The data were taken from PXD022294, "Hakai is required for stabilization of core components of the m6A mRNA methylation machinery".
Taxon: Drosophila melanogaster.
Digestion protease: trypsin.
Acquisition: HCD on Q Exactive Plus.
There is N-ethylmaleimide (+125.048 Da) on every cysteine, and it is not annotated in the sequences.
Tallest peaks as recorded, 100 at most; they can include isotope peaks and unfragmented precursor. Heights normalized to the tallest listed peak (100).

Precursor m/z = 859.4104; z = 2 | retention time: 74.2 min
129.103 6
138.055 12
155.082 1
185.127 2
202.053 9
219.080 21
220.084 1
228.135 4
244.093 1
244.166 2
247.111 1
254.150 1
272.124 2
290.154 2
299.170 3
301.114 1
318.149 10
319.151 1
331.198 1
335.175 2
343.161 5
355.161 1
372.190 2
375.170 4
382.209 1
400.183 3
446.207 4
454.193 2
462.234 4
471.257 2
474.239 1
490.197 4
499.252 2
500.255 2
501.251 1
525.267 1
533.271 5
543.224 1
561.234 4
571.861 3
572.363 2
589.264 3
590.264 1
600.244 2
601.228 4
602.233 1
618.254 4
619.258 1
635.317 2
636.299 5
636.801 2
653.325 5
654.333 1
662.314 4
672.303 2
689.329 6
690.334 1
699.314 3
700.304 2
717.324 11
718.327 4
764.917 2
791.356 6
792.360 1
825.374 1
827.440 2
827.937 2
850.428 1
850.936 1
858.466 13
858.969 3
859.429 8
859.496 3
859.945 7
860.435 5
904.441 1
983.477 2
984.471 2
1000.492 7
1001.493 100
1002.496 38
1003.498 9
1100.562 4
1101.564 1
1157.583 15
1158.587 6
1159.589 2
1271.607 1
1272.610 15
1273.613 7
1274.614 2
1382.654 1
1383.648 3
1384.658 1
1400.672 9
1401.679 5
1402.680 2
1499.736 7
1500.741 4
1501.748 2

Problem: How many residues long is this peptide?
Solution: The peptide has 15 residues.

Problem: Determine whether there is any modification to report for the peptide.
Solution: Yes. To report: oxidation on M2 and a heavy SILAC label on R15.

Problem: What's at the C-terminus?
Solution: R = arginine.

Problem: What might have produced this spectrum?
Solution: {"AM[+15.9949]VQDGVPIEEAYNR[+10.0083]": "99%"}

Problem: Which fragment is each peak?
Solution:
b2-CH4SO+	155.08
y1+	185.13
b2+	219.08
b2+ isotope	220.08
int VQ	228.14
int QD	244.09
int M[+15.9949]V	247.11
b3-CH4SO+	254.15
int DGV	272.12
a3+	290.15
y2+	299.17
int QDG	301.11
b3+	318.15
b3+ isotope	319.15
int VQD	343.16
int M[+15.9949]VQ	375.17
b4-CH4SO+	382.21
int VQDG	400.18
b4+	446.21
y3+	462.23
int M[+15.9949]VQD	490.20
y8++	501.25
y4+	533.27
b5-H2O+	543.22
b5+	561.23
a6+	590.26
b6-H2O+	600.24
b6-NH3+	601.23
b6-NH3+ isotope	602.23
b6+	618.25
b6+ isotope	619.26
b7-CH4SO+	653.33
b7-CH4SO+ isotope	654.33
y5+	662.31
a7+	689.33
a7+ isotope	690.33
b7-H2O+	699.31
b7-NH3+	700.30
b7+	717.32
b7+ isotope	718.33
y6+	791.36
y6+ isotope	792.36
y7+	904.44
y8-H2O+	983.48
y8-H2O+ isotope	984.47
y8+	1001.49
y8+ isotope	1002.50
y8+ 2nd isotope	1003.50
y9+	1100.56
y9+ isotope	1101.56
y10+	1157.58
y10+ isotope	1158.59
y10+ 2nd isotope	1159.59
y11+	1272.61
y11+ isotope	1273.61
y11+ 2nd isotope	1274.61
y12-H2O+	1382.65
y12-NH3+	1383.65
y12-NH3+ isotope	1384.66
y12+	1400.67
y12+ isotope	1401.68
y12+ 2nd isotope	1402.68
y13+	1499.74
y13+ isotope	1500.74
y13+ 2nd isotope	1501.75

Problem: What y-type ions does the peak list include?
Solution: y1, y2, y3, y4, y5, y6, y7, y8, y9, y10, y11, y12 and y13.

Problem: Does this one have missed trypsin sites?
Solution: It has none.

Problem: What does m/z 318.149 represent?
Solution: Peak at m/z 318.149, assigned b3+: the first 3 residues (AMV), charge 1+.